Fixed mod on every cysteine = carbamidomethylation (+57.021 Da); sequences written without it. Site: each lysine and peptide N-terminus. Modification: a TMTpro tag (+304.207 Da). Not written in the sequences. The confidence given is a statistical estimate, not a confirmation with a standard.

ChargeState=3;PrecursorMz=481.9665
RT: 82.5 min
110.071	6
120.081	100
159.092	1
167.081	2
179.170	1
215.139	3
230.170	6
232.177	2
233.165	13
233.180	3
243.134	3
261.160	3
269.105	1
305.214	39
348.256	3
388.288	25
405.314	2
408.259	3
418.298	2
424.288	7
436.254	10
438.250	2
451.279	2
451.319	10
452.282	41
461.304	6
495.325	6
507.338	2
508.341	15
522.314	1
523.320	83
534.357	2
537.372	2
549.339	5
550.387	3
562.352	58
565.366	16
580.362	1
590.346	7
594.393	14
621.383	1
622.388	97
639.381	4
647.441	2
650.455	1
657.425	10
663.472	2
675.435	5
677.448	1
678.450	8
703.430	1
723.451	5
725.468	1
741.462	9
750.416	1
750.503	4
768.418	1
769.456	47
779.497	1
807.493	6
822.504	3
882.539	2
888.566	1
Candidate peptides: {"FAVFIE[-18.0106]K": 0.90}
Elemental formula: C59[13C]14H112N10[15N]4O15 | Calculated mass: 1442.8783 Da | Mass error: -0.4 ppm | Intensity explained: 76% | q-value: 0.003 | Protein: Alpha-internexin (Ina, P23565) | Residues: 105-111 | Precursor neutral mass: 1442.878 Da
Annotated peaks:
ion	m/z
Imm-F	120.081
b3	622.388
b2	523.320
y2	562.352
b4	769.456
b1	452.282
tag ion	305.214
a3	594.393
int. FI-CO	233.165
y1	451.319
y3-H2O	657.425
a4	741.462
a1	424.288
a2	495.325
y3	675.435
y4	822.504
int. FI	261.160
b5	882.539

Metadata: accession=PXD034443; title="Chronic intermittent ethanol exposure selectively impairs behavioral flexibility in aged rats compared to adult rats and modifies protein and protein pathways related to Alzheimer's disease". The sample was taken from Rattus norvegicus. Recorded for this sample: material: hippocampus; time: aged (70 weeks old at start); tmt mix: ethanol gavage and water gavage rats; fraction: 19. Protease for the digest: trypsin. Analysis was carried out on Q Exactive HF.